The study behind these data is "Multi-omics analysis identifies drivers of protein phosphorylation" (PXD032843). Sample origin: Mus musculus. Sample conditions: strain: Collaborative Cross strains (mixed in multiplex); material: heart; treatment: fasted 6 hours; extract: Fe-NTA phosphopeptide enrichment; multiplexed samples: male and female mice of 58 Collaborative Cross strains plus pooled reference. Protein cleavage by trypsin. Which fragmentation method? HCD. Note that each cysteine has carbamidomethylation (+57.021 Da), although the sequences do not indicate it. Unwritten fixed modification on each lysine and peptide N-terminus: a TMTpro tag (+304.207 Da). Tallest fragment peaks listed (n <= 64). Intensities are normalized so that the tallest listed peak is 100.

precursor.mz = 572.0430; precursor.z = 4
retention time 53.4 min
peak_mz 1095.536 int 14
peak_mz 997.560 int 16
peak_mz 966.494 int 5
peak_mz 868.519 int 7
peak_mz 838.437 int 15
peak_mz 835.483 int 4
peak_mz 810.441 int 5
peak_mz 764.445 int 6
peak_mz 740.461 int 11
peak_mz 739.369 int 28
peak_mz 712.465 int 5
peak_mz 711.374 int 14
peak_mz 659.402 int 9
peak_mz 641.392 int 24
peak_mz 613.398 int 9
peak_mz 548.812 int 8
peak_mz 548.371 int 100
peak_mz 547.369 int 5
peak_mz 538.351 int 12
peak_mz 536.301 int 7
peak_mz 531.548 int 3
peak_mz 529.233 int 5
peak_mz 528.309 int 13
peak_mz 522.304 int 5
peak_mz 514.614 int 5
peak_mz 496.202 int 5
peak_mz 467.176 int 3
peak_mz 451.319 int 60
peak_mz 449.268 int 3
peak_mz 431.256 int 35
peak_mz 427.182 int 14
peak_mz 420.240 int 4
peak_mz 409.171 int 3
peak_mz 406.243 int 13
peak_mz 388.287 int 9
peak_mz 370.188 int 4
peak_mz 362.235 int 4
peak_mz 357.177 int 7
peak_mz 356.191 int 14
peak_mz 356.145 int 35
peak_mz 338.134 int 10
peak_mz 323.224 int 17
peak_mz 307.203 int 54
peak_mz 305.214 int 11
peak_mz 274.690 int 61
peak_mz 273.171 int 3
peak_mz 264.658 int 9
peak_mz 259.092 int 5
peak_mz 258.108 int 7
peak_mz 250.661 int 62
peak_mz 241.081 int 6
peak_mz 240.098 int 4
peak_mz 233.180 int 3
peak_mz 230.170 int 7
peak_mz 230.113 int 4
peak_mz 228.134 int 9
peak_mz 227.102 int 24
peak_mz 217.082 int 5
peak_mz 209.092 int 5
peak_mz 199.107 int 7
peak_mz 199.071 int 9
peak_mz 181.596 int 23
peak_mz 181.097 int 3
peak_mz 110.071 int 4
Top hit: GS(ph)PIVQEPEEASEPK, confident
Theoretical neutral mass: 2284.1485 Da
Share of listed intensity explained: 66%
Cleavages seen: 10 of 14
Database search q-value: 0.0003
Protein's organism: Mus musculus
Observed mass: 2284.143 Da
Marked peaks:
internal SE-18	199.07
internal EP-28	199.11
internal EP-18	209.09
internal SE	217.08
internal EP	227.10
internal VQ	228.13
internal QE-28	230.11
internal QE-18	240.10
internal EE-18	241.08
internal QE	258.11
internal EE	259.09
y_2^2	274.69
cleaved tag	305.21
internal EPE-18	338.13
internal EPE	356.15
internal VQE	357.18
b_1	362.24
internal PEEA	427.18
b_2-98	431.26
y_1	451.32
b_3-98	528.31
b_2	529.23
y_2	548.37
b_4-98	641.39
y_3-18	659.40
a_4	711.37
b_4	739.37
b_5-98	740.46
y_4	764.45
a_5	810.44
y_5	835.48
b_5	838.44
b_6-98	868.52
b_6	966.49
b_7-98	997.56
b_7	1095.54